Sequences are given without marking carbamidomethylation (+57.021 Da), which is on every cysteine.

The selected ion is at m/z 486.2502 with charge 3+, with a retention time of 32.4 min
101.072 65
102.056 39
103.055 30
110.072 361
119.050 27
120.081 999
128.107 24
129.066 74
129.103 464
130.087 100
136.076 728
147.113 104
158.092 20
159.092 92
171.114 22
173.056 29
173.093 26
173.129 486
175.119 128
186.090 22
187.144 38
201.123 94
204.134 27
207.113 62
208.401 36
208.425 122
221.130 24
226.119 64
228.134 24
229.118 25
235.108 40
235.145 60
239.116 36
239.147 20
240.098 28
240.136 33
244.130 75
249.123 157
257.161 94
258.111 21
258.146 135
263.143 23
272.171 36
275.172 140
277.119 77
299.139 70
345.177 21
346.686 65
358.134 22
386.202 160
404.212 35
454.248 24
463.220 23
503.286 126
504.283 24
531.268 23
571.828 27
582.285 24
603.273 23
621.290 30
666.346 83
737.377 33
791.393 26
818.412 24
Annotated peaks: {"120.081": "immonium F", "136.076": "immonium Y", "173.129": "int TV-CO", "129.103": "y1-H2O", "386.202": "y3-H2O", "249.123": "a2", "275.172": "y2", "258.146": "y2-NH3", "503.286": "y4", "147.113": "y1", "130.087": "y1-NH3", "201.123": "int TV", "257.161": "y2-H2O", "666.346": "y5", "277.119": "b2", "244.130": "int DK", "101.072": "immonium Q", "207.113": "int AY-CO", "235.108": "int AY", "102.056": "immonium E", "404.212": "y3", "737.377": "y6", "621.290": "b5", "240.098": "int EQ-H2O", "791.393": "b7", "229.118": "int VE", "463.220": "int AYVE", "603.273": "b5-H2O", "171.114": "int VA", "258.111": "int EQ", "345.177": "int DKT"}
Best match: FEDKTVAYVEQK [99%]
Modified residues: none | Calculated monoisotopic mass: 1455.7246 Da | Share of listed intensity explained: 73% | Bonds covered: 8 of 11 | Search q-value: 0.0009 | From protein: Protein disulfide-isomerase (PDIA3, A0ABI8ACP4) | Location: 215-226 | Taxon: Felis catus | Stretches of unproven order: F1-E2, D3-T5

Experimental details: Origin (species): Felis catus. The digesting enzyme was trypsin. MS2 spectra: HCD, acquired on Q Exactive HF.